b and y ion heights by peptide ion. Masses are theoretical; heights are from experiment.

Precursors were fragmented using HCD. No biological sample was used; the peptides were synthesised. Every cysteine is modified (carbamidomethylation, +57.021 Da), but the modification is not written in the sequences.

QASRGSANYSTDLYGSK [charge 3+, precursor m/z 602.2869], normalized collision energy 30
147.1128 15 y1
234.1448 17 y2
291.1663 27 y3
386.6884 13 b8(2+)
392.1978 9 y7(2+)
454.2296 43 y4
468.2201 7 b9(2+)
562.2599 8 b11(2+)
567.3137 27 y5
574.2669 12 y10(2+)
619.7734 7 b12(2+)
658.3267 18 b7
682.3406 50 y6
772.3696 54 b8
783.3883 82 y7
803.3788 28 y15(2+)
838.8973 12 y16(2+)
870.4203 100 y8
935.4330 10 b9
1033.4836 18 y9

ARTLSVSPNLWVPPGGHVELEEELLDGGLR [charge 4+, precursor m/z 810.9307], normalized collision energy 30
175.1190 3 y1
402.2459 9 y4
442.2773 1 b4
463.7563 3 b9(2+)
517.2729 7 y5
520.2984 11 b10(2+)
613.3380 13 b11(2+)
628.3777 3 b6
630.3569 5 y6
639.6619 2 y18(3+)
662.8723 7 b12(2+)
715.4097 9 b7
743.4410 3 y7
790.4131 3 b22(3+)
833.4258 2 y15(2+)
833.4273 2 b23(3+)
861.9365 2 y16(2+)
872.4836 3 y8
910.4629 9 y17(2+)
926.5054 10 b9
958.9893 100 y18(2+)
999.5314 2 b19(2+)
1001.5262 3 y9
1008.5234 9 y19(2+)
1039.5895 14 b10
1101.5631 3 y20(2+)
1225.6688 5 b11
1324.7372 5 b12
1372.6954 2 y12

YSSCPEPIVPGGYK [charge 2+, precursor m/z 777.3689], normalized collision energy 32
147.1128 2 y1
251.1026 15 b2
338.1347 3 b3
367.1976 2 y3
415.7422 10 y8(2+)
424.2191 4 y4
498.1653 3 b4
521.2719 100 y5
528.7899 5 y10(2+)
608.8052 3 y11(2+)
620.3402 14 y6
733.4243 2 y7
830.4771 45 y8
959.5197 5 y9
1056.5724 51 y10
1390.6671 3 y13

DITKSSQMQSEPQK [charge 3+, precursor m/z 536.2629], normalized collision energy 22
147.1128 5 y1
229.1183 22 b2
330.1660 2 b3
358.6823 4 y6(2+)
372.2242 9 y3
380.6954 4 b7(2+)
424.2025 9 y7(2+)
446.2157 2 b8(2+)
501.2667 6 y4
510.2449 15 b9(2+)
531.7479 9 y9(2+)
588.2988 36 y5
632.3250 4 b6
639.3113 7 y11(2+)
689.8352 100 y12(2+)
716.3574 23 y6
760.3835 18 b7
847.3978 8 y7
891.4241 6 b8

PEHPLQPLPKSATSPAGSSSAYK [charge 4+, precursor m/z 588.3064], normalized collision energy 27
147.1128 3 y1
227.1026 1 b2
278.1423 1 y5(2+)
287.6528 1 b5(2+)
310.1761 4 y2
321.6583 2 y6(2+)
350.1690 2 y7(2+)
351.6821 33 b6(2+)
364.1616 10 b3
381.2133 2 y3
400.2085 16 b7(2+)
434.2140 100 y9(2+)
456.7505 14 b8(2+)
466.2576 1 b13(3+)
468.2453 7 y4
477.7300 8 y10(2+)
495.2683 5 b14(3+)
505.2769 1 b9(2+)
527.6192 3 b15(3+)
550.2896 1 y17(3+)
551.2983 4 b16(3+)
555.2773 18 y5
570.3054 3 b17(3+)
574.2984 15 b5
599.3161 1 b18(3+)
612.8404 2 b11(2+)
642.3093 16 y6
648.3589 1 b12(2+)
663.0214 1 y20(3+)
698.8828 8 b13(2+)
699.3308 96 y7
702.3569 34 b6
719.8622 20 y15(2+)
742.3988 90 b14(2+)
770.3679 40 y8
824.9307 14 y17(2+)
826.4437 8 b16(2+)
854.9545 2 b17(2+)
867.4207 18 y9
912.4938 23 b8
954.4527 2 y10
1009.5466 1 b9
1213.5696 1 y13

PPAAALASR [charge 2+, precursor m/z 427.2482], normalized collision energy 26
175.1190 3 y1
195.1128 4 b2
262.1510 1 y2
266.1499 3 b3
294.6768 1 y6(2+)
330.1954 1 y7(2+)
333.1881 5 y3
337.1870 3 b4
378.7218 100 y8(2+)
408.2242 2 b5
446.2722 7 y4
517.3093 11 y5
521.3082 1 b6
588.3464 25 y6
592.3453 1 b7
659.3835 30 y7
679.3774 1 b8
756.4363 57 y8

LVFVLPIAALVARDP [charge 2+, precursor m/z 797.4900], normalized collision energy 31
116.0706 1 y1
213.1598 21 b2
231.0975 2 y2
360.2282 44 b3
387.1987 2 y3
458.2358 3 y4
459.2966 21 b4
511.8033 5 y10(2+)
557.3042 4 y5
568.3453 2 y11(2+)
572.3807 3 b5
669.4334 3 b6
670.3882 4 y6
741.4254 6 y7
812.4625 8 y8
925.5466 47 y9
1022.5993 100 y10
1135.6833 19 y11
1234.7518 6 y12
1381.8202 5 y13

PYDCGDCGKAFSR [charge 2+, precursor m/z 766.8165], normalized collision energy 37
175.1190 67 y1
261.1234 36 b2
262.1510 32 y2
376.1503 46 b3
409.2194 25 y3
413.2054 15 y7(2+)
480.2565 45 y4
499.2296 5 y9(2+)
579.2449 23 y10(2+)
608.3515 5 y5
636.7584 23 y11(2+)
665.3729 40 y6
708.2294 5 b6
718.2901 7 y12(2+)
825.4036 100 y7
940.4305 18 y8
997.4520 69 y9
1157.4827 80 y10
1272.5095 78 y11
1435.5729 42 y12

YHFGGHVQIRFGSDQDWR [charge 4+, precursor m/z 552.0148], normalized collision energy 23
175.1190 2 y1
301.1295 44 b2
350.1535 9 b6(2+)
361.1983 72 y2
399.6877 7 b7(2+)
448.1979 4 b3
463.7170 2 b8(2+)
502.9198 6 y12(3+)
534.5918 6 b14(3+)
586.6204 10 y15(3+)
604.2838 7 y4
615.6203 97 b16(3+)
635.6432 100 y16(3+)
640.3126 7 y10(2+)
681.3295 8 y17(3+)
704.3419 22 y11(2+)
753.8760 8 y12(2+)